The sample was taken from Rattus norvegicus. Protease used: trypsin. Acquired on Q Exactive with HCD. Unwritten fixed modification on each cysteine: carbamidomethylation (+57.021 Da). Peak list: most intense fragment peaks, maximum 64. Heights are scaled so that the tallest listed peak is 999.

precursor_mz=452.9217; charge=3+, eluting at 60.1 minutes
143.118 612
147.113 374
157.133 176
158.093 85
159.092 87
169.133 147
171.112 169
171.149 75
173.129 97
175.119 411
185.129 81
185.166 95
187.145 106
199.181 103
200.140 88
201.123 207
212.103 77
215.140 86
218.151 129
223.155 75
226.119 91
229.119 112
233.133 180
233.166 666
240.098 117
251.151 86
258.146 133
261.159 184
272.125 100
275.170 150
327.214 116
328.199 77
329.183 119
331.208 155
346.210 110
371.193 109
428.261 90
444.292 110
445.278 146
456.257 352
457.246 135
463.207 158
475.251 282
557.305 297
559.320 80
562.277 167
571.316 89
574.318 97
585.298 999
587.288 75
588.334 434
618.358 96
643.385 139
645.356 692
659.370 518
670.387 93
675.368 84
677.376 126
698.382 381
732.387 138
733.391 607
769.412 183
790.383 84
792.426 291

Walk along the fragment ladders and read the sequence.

From precursor m/z 452.9217 and charge 3+, the neutral mass comes to 1355.743 Da.

Here is the y series, read from the C-terminus and starting from water plus a proton (19.018):
y1 147.113: +128.095 = K
y2 218.151: +71.038 = A
y3 346.210: +128.059 = Q
y4 475.251: +129.041 = E
y5 588.334: +113.083 = L/I
y6 659.370: +71.036 = A
Subtract the last y ion from the whole peptide (MH+): 697.38 = a gap, not read here

Starting from a proton (1.007), the b series reads from the N-terminus:
b ion 327.214: +326.207 = a gap, not read here
b ion 456.257: +129.043 = E
b ion 585.298: +129.041 = E
b ion 698.382: +113.084 = L/I
b ion 769.412: +71.030 = A

That gives [326.207 Da]EELALEQAK; these steps do not settle the rest. Mass does not tell L from I, so L stands for either.

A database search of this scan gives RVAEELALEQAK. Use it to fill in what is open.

326.207 Da is RVA, whose residues add up to 326.207.
Its calculated mass is 1355.741 Da, and the precursor gives 1355.743.

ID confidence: 99%
Peak annotations:
b5 585.298
y6 659.370
y5 588.334
b6 698.382
y1 147.113
b4 456.257
a5 557.305
y4 475.251
y2-NH3 201.123
b7 769.412
y2 218.151
y3-NH3 329.183
b3 327.214
y3 346.210
int LEQ 371.193
a6 670.387
a4 428.261
y2-H2O 200.140
y3-H2O 328.199